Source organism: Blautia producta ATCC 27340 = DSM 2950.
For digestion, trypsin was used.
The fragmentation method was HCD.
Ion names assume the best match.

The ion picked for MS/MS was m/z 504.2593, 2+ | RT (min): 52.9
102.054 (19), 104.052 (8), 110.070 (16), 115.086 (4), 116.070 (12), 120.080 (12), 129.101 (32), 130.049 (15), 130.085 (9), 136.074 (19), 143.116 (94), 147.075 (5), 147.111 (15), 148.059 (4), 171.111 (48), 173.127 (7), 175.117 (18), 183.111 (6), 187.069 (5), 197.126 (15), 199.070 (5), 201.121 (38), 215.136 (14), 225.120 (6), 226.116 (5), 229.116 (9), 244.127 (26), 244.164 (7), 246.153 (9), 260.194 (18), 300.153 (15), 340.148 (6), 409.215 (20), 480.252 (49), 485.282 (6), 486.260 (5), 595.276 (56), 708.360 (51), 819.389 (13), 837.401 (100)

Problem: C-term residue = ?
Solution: Arginine [R].

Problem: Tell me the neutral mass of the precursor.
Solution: Neutral mass = 2 × (m/z − 1.00728) = 1006.504 Da.

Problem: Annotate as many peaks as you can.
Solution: imm(E) = 102.054, imm(Y) = 136.074, a2 = 143.116, b2 = 171.111, y1 = 175.117, int. DA = 187.069, int. VE-CO = 201.121, int. VE = 229.116, y2 = 246.153, b3 = 300.153, y3 = 409.215, y4 = 480.252, y5 = 595.276, y6 = 708.360, y7-H2O = 819.389, y7 = 837.401

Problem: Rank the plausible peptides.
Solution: AVELDAYAR (very high, 99%)

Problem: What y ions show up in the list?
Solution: y1, y2, y3, y4, y5, y6 and y7.

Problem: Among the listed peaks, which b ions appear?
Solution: b2 and b3.

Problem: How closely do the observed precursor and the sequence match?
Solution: m/z calculated: 504.2615. Resulting error: -4.3 ppm.